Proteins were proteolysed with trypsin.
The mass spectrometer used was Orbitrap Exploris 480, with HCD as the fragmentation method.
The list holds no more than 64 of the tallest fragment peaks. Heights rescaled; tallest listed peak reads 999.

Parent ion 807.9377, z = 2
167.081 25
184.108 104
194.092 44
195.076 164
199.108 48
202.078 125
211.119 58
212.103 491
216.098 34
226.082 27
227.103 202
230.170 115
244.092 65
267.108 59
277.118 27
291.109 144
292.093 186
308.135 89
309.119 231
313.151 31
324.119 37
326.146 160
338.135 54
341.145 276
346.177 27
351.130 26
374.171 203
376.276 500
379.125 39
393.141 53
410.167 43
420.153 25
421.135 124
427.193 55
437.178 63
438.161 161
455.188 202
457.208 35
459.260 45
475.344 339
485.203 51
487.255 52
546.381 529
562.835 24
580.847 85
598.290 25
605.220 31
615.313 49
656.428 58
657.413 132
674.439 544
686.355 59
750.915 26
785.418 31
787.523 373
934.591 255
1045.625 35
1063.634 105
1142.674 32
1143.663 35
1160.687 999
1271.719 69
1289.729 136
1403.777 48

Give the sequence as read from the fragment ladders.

The precursor, m/z 807.9377 with charge state 2+, has neutral mass 1613.861 Da.

y ions, from the C-terminus, starting at water plus a proton (19.018):
y1 376.276: +357.258 = K(+229.16)
y2 475.344: +99.068 = V
y3 546.381: +71.037 = A
y4 674.439: +128.058 = Q
y5 787.523: +113.084 = L/I
y6 934.591: +147.068 = F
y7 1063.634: +129.043 = E
y8 1160.687: +97.053 = P
y9 1289.729: +129.042 = E
y10 1403.777: +114.048 = N
Remaining mass between the last y ion and MH+: 211.09 = possibly N + P

b ladder as read from the N-terminus, with a proton (1.007) as the base:
b2 212.103: +211.096 = possibly N + P
b3 326.146: +114.043 = N
b4 455.188: +129.042 = E

Sequence with mass gaps: [211.096 Da]NEPEFLQAVK(+229.16). Each L may be isoleucine.

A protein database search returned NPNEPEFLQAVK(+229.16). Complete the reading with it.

211.096: NP, 211.096 by calculation
The peptide's calculated mass is 1613.862 Da.

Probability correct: 99%
Fragment assignments:
184.11	a2
194.09	b2-H2O
195.08	b2-NH3
199.11	internal EP-CO
212.10	b2
216.10	internal NE-CO
226.08	internal NE-H2O
227.10	internal EP
230.17	intact tag
244.09	internal NE
277.12	internal EF
308.14	b3-H2O
309.12	b3-NH3
326.15	b3
341.15	internal PNE
374.17	internal PEF
376.28	y1
427.19	a4
437.18	b4-H2O
438.16	b4-NH3
455.19	b4
475.34	y2
487.26	internal PEFL
546.38	y3
580.85	y8++
615.31	internal PEFLQ
656.43	y4-H2O
657.41	y4-NH3
674.44	y4
686.36	internal PEFLQA
750.92	y11++
787.52	y5
934.59	y6
1045.63	y7-H2O
1063.63	y7
1142.67	y8-H2O
1143.66	y8-NH3
1160.69	y8
1271.72	y9-H2O
1289.73	y9
1403.78	y10